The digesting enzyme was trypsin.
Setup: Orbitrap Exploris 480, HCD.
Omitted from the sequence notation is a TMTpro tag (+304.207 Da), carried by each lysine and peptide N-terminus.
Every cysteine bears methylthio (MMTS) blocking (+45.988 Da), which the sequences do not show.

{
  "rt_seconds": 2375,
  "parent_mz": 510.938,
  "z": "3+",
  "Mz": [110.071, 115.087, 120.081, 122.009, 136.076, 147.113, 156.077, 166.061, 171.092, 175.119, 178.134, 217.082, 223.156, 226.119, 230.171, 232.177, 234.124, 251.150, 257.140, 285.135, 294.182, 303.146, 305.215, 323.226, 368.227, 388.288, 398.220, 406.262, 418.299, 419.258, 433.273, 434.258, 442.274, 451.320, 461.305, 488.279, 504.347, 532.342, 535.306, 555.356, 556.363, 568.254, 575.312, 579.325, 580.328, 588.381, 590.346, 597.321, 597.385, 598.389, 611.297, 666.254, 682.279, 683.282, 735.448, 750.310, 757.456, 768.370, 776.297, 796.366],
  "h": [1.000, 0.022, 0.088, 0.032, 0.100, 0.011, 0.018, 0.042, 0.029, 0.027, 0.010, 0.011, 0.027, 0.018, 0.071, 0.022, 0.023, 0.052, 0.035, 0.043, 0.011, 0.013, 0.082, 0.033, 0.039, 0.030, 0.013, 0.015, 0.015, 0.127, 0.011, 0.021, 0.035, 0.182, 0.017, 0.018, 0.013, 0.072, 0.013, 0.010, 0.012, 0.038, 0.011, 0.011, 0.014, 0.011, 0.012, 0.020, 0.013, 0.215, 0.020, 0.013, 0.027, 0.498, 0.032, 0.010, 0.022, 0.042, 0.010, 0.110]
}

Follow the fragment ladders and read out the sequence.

At charge 3+, a precursor m/z of 510.938 gives a neutral mass of 1529.792 Da.

y series, read from the C-terminus, starting from water plus a proton (19.018):
y1 451.320: +432.302 = K(+304.21)
y2 598.389: +147.069 = F
y3 735.448: +137.059 = H
Difference between MH+ and the last y ion: 795.35 = a gap of unknown composition

b-ion series, N-terminus onward, starting at 1.007 (a proton):
b1 419.258: +418.251 = N with the terminal +304.21
b2 568.254: +148.996 = C(+45.99)
b3 683.282: +115.028 = D
b4 796.366: +113.084 = L/I
The whole peptide (MH+ - H2O) lies 716.42 above the last b ion, matching a gap of unknown composition

So the match is NCDLHFK, and its mass works out to 1529.798 Da. Telling L from I takes more than these masses.

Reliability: 98%
Fragment ions:
110.07  imm H
683.28  b3
598.39  y2
451.32  y1
419.26  b1
796.37  b4
120.08  imm F
305.22  whole tag
251.15  int LH
285.14  int HF
768.37  a4
368.23  y3^2+
568.25  b2
257.14  int HF-CO
735.45  y3
223.16  int LH-CO
398.22  int LHF
666.25  b3-NH3